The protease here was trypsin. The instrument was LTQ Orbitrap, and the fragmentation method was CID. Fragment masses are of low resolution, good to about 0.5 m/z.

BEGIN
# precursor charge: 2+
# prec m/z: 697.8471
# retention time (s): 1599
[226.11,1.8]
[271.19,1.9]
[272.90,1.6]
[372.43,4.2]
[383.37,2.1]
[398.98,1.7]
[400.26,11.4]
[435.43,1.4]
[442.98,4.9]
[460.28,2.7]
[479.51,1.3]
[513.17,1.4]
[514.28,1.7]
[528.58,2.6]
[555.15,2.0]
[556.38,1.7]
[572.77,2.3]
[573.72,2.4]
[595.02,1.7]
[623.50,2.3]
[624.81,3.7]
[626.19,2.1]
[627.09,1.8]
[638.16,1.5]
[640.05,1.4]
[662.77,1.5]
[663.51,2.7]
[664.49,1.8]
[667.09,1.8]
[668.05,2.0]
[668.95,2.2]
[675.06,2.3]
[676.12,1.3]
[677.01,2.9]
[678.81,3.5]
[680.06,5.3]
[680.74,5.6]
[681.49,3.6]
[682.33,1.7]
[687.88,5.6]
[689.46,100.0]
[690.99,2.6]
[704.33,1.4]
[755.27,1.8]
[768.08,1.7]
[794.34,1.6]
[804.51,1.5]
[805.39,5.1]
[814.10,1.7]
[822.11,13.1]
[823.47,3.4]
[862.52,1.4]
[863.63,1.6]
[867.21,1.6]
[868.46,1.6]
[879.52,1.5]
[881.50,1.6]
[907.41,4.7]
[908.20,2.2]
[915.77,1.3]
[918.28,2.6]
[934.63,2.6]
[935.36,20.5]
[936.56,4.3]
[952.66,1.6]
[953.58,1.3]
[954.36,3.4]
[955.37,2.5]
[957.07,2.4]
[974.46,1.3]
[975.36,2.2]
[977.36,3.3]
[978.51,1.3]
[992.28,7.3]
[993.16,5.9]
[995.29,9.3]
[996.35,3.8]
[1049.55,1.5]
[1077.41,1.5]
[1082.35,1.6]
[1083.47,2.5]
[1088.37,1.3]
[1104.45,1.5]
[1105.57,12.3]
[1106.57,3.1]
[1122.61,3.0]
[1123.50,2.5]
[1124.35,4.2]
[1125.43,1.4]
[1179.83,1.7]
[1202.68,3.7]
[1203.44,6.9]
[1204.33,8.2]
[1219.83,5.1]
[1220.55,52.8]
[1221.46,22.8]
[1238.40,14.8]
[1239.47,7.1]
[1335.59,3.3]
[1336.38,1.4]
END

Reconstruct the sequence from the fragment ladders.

Precursor (2+) at m/z 697.8471: neutral mass 1393.680 Da.

y ions read from the C-terminal end; the starting point is water plus a proton (19.018):
y? 460.28: +441.26 = a gap that this step does not resolve
y? 995.29: +535.01 = a gap that this step does not resolve
y? 1124.35: +129.06 = E
y? 1238.40: +114.05 = N
Delta (MH+ - last y): 156.29 = R

b series (read from the N-terminus; start 1.007, a proton):
b? 400.26: +399.25 = a gap that this step does not resolve
b? 690.99: +290.73 = possibly C(+57.02) + M, or K/Q + Y (order not shown)
b? 822.11: +131.12 = M
b? 935.36: +113.25 = L/I
b? 992.28: +56.92 = G
b? 1105.57: +113.29 = L/I
b? 1220.55: +114.98 = D
MH+ minus water minus the last b ion: 156.13 = R

Putting the steps together: RNE[290.73 Da]MLGLDR. This is not a full sequence. L stands for leucine or isoleucine, which have the same mass.

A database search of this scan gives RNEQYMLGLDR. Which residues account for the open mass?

290.73: QY, 291.122 by calculation
Peptide mass: 1393.677 Da (calculated).

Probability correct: 0.99
Matched peaks: 460.28 = y4, 995.29 = y8, 1124.35 = y9, 1238.40 = y10, 400.26 = b3, 690.99 = b5, 822.11 = b6, 935.36 = b7, 992.28 = b8, 1105.57 = b9, 1220.55 = b10, 442.98 = y4-NH3, 977.36 = y8-H2O, 918.28 = b7-NH3, 975.36 = b8-NH3, 1203.44 = b10-NH3, 978.51 = y8-H2O M+1, 993.16 = b8 M+1, 996.35 = y8 M+1, 1106.57 = b9 M+1, 1125.43 = y9 M+1, 1221.46 = b10 M+1, 1239.47 = y10 M+1